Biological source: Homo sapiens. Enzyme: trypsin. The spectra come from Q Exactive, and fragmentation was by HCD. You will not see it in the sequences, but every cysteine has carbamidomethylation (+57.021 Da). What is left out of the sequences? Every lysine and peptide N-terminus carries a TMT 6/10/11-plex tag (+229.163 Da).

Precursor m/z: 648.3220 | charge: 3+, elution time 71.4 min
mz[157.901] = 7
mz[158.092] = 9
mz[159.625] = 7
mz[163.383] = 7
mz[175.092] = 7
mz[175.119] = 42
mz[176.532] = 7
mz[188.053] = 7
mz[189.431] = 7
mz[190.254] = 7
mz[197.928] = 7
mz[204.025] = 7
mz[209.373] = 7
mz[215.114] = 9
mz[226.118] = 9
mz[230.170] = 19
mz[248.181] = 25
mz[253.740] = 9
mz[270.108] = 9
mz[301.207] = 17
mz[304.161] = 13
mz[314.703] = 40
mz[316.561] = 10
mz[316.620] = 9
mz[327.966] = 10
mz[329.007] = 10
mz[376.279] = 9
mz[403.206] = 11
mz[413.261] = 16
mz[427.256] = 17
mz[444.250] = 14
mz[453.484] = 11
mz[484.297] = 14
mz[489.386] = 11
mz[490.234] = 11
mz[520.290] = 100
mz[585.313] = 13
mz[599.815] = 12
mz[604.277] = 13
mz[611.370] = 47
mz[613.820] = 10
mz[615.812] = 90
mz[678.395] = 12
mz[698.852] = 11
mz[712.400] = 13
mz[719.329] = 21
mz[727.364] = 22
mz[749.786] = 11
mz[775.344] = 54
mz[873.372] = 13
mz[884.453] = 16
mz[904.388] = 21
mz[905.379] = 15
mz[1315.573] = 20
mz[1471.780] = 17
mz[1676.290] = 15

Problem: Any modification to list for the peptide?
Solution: No modifications to list.

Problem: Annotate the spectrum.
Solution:
520.290,b7^2
775.344,y11
611.370,b3-NH3
175.119,y1
314.703,b3^2
727.364,b13^2
904.388,y12
1315.573,y16
230.170,whole tag
427.256,b5^2
604.277,y8
698.852,b12^2
403.206,y5
490.234,y6
226.118,PQ internal
158.092,y1-NH3
215.114,y2-NH3

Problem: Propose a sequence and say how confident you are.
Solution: RLEPQADEGGGGGSGGGGR
Estimated probability: 99%

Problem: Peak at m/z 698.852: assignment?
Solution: For m/z 698.852, the assignment is b12^2: the first 12 residues (RLEPQADEGGGG), charge 2+.

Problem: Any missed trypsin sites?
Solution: missed=1; after R1.

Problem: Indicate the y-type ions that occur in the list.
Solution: y1, y5, y6, y8, y11, y12 and y16.

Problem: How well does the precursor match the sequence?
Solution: Theoretical m/z 648.3225; mass error -0.7 ppm.